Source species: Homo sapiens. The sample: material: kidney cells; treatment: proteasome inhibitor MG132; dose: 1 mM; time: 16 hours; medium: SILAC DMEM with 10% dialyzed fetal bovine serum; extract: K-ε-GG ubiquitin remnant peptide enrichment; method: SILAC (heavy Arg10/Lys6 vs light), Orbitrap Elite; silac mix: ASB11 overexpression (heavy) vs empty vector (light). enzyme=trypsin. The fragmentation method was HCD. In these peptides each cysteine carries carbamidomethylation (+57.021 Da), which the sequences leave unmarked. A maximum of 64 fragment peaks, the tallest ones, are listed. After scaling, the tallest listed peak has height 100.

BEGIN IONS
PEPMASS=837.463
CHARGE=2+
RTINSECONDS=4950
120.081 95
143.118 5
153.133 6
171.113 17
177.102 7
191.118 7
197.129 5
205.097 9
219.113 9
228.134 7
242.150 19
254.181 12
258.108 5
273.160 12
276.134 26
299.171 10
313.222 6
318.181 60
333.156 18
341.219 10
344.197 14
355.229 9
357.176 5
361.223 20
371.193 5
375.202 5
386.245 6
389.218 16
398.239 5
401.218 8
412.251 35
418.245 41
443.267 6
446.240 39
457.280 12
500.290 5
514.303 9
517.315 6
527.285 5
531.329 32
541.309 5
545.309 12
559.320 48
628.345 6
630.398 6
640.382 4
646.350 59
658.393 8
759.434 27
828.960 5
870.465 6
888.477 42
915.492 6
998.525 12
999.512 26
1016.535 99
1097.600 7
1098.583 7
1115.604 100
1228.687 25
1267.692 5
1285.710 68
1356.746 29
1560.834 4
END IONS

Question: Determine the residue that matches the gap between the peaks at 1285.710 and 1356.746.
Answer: The match is alanine (A): gap 71.036, residue mass 71.037.

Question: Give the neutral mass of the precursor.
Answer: The m/z less the proton mass (1.00728), all multiplied by 2, is 1672.911 Da.

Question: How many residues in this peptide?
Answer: Residue count: 16.

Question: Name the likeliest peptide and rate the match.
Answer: LGFAGLVQEISFGTTK[Label:13C(6)], almost certain, 99%

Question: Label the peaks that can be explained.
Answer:
1115.604: b_11
1016.535: y_9
120.081: immonium F
1285.710: y_12
318.181: b_3
646.350: y_6
559.320: b_6
888.477: y_8
418.245: a_5
446.240: b_5
412.251: y_4
531.329: a_6
1356.746: y_13
759.434: y_7
999.512: y_9-NH3
276.134: int GFA
1228.687: y_11
361.223: a_4
242.150: int AGL
333.156: int GFAG
171.113: b_2
389.218: b_4
254.181: y_2
998.525: y_9-H2O
341.219: int LVQ
205.097: int GF
219.113: int FA
355.229: y_3
658.393: b_7
1097.600: b_11-H2O
228.134: int VQ
191.118: int FA-CO
177.102: int GF-CO
1098.583: b_11-NH3
153.133: y_1
915.492: b_9
870.465: y_8-H2O
630.398: a_7
628.345: y_6-H2O
1267.692: y_12-H2O
398.239: int GLVQ
371.193: int QEI
258.108: int QE
357.176: int VQE
541.309: b_6-H2O
143.118: a_2
640.382: b_7-H2O
1560.834: y_15